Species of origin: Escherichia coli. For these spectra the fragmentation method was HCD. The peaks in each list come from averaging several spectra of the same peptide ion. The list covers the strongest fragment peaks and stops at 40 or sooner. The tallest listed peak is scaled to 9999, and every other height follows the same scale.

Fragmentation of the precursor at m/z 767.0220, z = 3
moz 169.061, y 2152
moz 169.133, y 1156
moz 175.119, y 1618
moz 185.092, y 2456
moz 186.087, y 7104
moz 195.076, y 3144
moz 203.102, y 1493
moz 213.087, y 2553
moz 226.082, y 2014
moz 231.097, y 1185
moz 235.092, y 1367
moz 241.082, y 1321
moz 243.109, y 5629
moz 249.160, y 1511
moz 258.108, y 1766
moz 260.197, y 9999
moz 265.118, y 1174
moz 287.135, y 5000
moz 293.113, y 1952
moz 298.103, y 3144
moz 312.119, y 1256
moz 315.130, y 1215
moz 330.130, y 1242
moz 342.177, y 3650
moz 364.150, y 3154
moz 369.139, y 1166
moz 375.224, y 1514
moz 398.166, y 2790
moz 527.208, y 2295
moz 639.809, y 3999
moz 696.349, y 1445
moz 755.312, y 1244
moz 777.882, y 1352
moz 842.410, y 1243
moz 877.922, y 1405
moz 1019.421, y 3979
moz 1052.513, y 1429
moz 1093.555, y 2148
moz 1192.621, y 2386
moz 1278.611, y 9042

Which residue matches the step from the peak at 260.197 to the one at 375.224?
Peak-to-peak difference 115.027; matches aspartate (D), residue mass 115.027.

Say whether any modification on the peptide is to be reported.
No reportable modification.

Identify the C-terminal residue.
K = lysine.

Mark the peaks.
y2	260.20
y3	375.22
y8	1052.51
y10	1278.61
y10++	639.81
y11++	696.35
y12++	777.88
y13++	842.41
y14++	877.92
b2	231.10
b2-H2O	213.09
b4-H2O	398.17
b5-H2O	527.21
a2	203.10
int. TGQ	287.14
int. EAE-H2O	312.12
int. GQE	315.13
int. EAE	330.13
int. AEY	364.15

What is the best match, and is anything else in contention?
ETGQEAEYLPEGYRWDDLK (prob. 99%)

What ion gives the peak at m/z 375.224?
m/z: 375.224 | Ion: y3 | Description: the last 3 residues (DLK), charge 1+

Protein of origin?
Type I restriction enzyme EcoKI methylase subunit (hsdM, P08957), residues 42 to 60.

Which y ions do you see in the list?
y2, y3, y8, y10, y11, y12, y13 and y14.